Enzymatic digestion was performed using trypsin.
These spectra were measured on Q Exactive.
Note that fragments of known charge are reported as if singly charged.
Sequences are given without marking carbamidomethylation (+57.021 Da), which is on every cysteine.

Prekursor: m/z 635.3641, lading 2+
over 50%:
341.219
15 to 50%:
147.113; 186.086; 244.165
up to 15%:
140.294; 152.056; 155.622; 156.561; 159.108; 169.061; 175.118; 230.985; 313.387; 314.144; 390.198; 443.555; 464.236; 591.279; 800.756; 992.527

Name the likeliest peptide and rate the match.
GQQIFIEIPPK
Est. probability: 0.99
Could also be: none

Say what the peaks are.
y1+ at 147.11; b2-NH3+ at 169.06; b2+ at 186.09; y2+ at 244.17; b3+ at 314.14; y3+ at 341.22

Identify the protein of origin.
Nucleolar protein 6 (nol-6, Q95XY4), residues 101 to 111.

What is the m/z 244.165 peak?
m/z 244.165 is labelled y2+, which refers to the last 2 residues (PK), charge 1+.